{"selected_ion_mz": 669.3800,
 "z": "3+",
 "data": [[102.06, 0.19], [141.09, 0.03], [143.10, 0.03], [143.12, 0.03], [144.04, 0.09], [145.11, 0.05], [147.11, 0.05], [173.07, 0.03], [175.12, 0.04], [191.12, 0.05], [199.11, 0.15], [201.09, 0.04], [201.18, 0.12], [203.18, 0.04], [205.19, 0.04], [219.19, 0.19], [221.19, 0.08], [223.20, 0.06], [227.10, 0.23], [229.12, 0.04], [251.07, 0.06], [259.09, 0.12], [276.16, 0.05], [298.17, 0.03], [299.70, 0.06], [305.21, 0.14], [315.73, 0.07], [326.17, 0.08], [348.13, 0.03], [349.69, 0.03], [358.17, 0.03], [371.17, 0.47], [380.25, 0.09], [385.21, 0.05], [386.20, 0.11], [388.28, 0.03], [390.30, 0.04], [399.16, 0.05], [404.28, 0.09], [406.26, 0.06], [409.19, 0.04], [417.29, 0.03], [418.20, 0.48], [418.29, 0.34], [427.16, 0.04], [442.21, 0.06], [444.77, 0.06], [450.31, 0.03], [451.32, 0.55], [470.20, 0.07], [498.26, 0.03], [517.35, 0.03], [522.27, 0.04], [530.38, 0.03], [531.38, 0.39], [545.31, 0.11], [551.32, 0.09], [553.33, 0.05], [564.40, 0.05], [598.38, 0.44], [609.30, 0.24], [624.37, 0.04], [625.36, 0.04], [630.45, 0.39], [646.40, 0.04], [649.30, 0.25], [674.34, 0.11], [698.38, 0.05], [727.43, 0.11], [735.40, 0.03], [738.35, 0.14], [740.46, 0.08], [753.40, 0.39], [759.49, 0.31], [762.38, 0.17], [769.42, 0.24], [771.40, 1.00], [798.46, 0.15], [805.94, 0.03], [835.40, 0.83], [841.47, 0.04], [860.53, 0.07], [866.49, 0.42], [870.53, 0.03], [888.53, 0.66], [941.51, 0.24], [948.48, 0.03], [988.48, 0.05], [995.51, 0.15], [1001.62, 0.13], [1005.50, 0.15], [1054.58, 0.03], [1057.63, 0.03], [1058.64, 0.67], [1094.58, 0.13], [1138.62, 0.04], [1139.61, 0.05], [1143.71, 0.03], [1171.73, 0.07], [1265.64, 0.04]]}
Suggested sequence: [+304.2054]-ILVEELGLPESSLM[+15.9949]R - almost certain
Mods: an iTRAQ 8-plex tag on the N-terminus and oxidation on M14; Elemental formula: C81[13C]7H152N21[15N]O28S; Precursor mass error: +5.4 ppm; Bonds covered: 12 of 14; Organism: Phaeodactylum tricornutum; Neutral mass: 2005.118 Da; Order not fixed by the main ion series: S12-M14
Peak assignments:
- y(1), 175.12
- y(4), 522.27
- y(5), 609.30
- y(6), 738.35
- y(7), 835.40
- y(7)++, 418.20
- y(8), 948.48
- y(9), 1005.50
- b(1), 418.29
- b(2), 531.38
- b(3), 630.45
- b(4), 759.49
- b(5), 888.53
- b(6), 1001.62
- b(7), 1058.64
- b(8), 1171.73
- y(6)-CH4SO, 674.34
- y(7)-CH4SO, 771.40
- y(7)-CH4SO++, 386.20
- y(9)-CH4SO, 941.51
- y(9)-NH3, 988.48
- y(10)-CH4SO, 1054.58
- b(5)-H2O, 870.53
- a(1), 390.30
- a(5), 860.53
- E immonium, 102.06
- cleaved tag, 305.21

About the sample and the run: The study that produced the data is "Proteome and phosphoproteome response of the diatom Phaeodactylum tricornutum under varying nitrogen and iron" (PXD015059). Species of origin: Phaeodactylum tricornutum. Sample conditions: material: cells. Protease used: trypsin. Instrument = LTQ Orbitrap Velos.